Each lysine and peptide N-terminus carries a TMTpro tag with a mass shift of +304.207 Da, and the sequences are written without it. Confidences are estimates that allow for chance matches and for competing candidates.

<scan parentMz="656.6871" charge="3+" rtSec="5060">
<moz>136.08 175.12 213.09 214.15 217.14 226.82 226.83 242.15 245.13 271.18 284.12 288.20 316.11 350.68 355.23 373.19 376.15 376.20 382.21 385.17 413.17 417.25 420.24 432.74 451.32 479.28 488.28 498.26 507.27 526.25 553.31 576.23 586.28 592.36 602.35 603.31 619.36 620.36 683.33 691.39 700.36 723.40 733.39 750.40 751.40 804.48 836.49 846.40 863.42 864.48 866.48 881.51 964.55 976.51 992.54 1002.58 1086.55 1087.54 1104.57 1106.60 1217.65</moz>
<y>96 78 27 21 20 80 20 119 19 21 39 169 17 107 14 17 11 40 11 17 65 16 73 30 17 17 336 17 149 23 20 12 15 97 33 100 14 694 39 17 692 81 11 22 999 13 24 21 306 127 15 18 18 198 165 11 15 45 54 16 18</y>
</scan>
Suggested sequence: DSLMLQLYPDAELR
Est. probability: 0.99
Modifications: only the fixed ones; Elemental formula: C81[13C]7H143N19[15N]2O27S; Precursor error: +1.8 ppm; Share of listed intensity explained: 93%; Backbone bonds with an ion: 13 of 13; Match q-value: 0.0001
Assigned peaks: y1 175.12, y2 288.20, y3 417.25, y4 488.28, y5 603.31, y6 700.36, y6++ 350.68, y7 863.42, y8 976.51, y9 1104.57, y10 1217.65, b1 420.24, b2 507.27, b3 620.36, b4 751.40, b5 864.48, b6 992.54, y2-NH3 271.18, y5-NH3 586.28, y6-NH3 683.33, y7-NH3 846.40, y9-H2O 1086.55, y9-NH3 1087.54, b3-H2O 602.35, b4-H2O 733.39, a2 479.28, a3 592.36, a4 723.40, a5 836.49, a6 964.55, internal-PD 213.09, internal-LQ-CO 214.15, internal-LM-CO 217.14, internal-LQ 242.15, internal-LM 245.13, internal-PDA 284.12, internal-DAE 316.11, internal-LQL 355.23, internal-MLQ 373.19, internal-YPD 376.15, internal-PDAE 413.17, internal-PDAEL 526.25, imm Y 136.08

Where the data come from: Protein cleavage by trypsin. MS/MS acquired on Orbitrap Fusion Lumos.